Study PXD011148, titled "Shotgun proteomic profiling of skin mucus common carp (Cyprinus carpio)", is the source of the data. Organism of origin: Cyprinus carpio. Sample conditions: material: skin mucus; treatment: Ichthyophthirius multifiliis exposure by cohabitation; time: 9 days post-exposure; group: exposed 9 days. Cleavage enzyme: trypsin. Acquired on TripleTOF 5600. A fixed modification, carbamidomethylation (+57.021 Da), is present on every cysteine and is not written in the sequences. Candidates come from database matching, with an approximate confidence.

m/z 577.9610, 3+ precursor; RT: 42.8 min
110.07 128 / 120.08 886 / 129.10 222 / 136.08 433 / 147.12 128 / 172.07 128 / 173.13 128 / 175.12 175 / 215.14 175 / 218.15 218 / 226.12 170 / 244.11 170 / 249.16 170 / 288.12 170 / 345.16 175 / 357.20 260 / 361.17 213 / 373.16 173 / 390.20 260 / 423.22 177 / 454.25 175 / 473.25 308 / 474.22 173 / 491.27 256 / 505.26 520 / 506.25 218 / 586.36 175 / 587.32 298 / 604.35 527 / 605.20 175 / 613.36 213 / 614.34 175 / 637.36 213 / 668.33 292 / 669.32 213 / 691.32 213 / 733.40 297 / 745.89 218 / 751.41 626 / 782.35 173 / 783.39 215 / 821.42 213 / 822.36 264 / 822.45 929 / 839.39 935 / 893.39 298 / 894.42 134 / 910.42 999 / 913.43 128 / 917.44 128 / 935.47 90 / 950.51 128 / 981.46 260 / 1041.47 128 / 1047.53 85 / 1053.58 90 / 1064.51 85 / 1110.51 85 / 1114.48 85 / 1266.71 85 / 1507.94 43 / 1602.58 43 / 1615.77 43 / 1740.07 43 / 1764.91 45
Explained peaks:
- 120.08: imm. F
- 136.08: imm. Y
- 218.15: y2
- 473.25: b4-H2O
- 491.27: b4
- 505.26: y5
- 587.32: b5-NH3
- 604.35: b5
- 668.33: y6
- 733.40: b6-H2O
- 751.41: b6
- 822.36: y8-NH3
- 822.45: b7
- 839.39: y8
- 893.39: y9-NH3
- 910.42: y9
- 950.51: b9
- 981.46: y10
- 1047.53: b10-NH3
- 1110.51: y11-H2O
Likeliest peptide: KFNTLFAAGNYSEAAK
Certainty: near certain
Competing matches: none in contention
Molecular formula: C79H118N20O24; Monoisotopic mass: 1730.8628 Da; Precursor mass error: -0.9 ppm; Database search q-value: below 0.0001; Stretches of unproven order: K1-T4, S12-A14, A15-K16